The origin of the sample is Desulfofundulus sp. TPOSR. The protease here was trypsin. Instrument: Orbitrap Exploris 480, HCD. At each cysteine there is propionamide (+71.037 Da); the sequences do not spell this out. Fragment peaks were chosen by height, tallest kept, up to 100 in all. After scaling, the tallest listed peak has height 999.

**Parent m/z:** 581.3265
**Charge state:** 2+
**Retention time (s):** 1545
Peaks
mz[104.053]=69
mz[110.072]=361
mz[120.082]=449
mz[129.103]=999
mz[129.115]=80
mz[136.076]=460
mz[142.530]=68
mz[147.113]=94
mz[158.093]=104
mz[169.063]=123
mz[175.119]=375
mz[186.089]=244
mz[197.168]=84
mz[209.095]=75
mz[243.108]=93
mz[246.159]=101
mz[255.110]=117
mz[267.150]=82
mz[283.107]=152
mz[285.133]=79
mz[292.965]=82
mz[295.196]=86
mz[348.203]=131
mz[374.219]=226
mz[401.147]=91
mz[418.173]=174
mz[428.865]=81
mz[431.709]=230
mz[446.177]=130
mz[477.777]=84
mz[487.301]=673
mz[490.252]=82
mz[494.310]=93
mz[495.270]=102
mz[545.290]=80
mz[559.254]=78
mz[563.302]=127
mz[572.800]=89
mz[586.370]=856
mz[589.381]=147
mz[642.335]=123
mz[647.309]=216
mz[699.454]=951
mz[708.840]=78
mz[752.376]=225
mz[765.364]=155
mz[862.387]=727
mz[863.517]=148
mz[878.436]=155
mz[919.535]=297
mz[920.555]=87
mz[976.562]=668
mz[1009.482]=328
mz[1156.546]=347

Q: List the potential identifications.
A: ANGGYLVLQAR
Match confidence: almost certain, 99%

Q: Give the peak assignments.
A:
129.12 → immonium R
136.08 → immonium Y
158.09 → a2
169.06 → b2-NH3
175.12 → y1
186.09 → b2
243.11 → b3
246.16 → y2
283.11 → b4-NH3
374.22 → y3
487.30 → y4
559.25 → b6-NH3
572.80 → parent-NH3²⁺
586.37 → y5
699.45 → y6
919.54 → y8
976.56 → y9

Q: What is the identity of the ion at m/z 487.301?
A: m/z 487.301 corresponds to y4, i.e. the last 4 residues (LQAR), charge 1+.

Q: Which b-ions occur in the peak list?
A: b2 and b3.

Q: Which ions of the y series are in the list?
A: y1, y2, y3, y4, y5, y6, y8 and y9.

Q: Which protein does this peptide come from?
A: endopeptidase La (GFC01_08695, A0A6N7IS04, Desulfofundulus thermobenzoicus), residues 366 to 376 (not unique: other genes encoding it, 1).